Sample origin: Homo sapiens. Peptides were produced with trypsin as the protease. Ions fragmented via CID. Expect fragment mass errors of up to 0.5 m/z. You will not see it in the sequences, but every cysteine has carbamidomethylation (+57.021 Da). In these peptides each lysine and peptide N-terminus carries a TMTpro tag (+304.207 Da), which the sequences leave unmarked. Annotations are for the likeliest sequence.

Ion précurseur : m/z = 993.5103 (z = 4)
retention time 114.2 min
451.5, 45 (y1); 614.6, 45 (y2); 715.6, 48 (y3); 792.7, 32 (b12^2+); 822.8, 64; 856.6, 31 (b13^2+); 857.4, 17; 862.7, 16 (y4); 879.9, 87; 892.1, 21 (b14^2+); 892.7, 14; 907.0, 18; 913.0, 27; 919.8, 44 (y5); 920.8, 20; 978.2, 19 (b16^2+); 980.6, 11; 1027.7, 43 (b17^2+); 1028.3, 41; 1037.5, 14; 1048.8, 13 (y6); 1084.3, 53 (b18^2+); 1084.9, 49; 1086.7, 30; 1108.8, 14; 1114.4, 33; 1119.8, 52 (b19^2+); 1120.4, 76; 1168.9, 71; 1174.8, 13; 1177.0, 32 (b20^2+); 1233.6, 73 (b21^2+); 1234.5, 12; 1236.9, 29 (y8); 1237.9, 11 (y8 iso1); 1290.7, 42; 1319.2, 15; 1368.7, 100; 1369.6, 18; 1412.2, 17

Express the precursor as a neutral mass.
3970.012 Da, obtained as 4 × (m/z − 1.00728).

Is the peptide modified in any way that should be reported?
No reportable modification.

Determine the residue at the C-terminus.
Lysine (K).

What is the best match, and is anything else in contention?
IQEDSPAHCAGLQAGDVLANINGVSTEGFTYK
Est. probability: 0.99

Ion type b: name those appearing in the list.
b12, b13, b14, b16, b17, b18, b19, b20 and b21.

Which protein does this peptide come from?
Cytohesin-interacting protein (CYTIP, O60759), residues 114 to 145.

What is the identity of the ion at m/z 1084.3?
m/z 1084.3 is due to b18^2+, that is, the first 18 residues (IQEDSPAHCAGLQAGDVL), charge 2+.

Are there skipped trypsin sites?
Count: 0.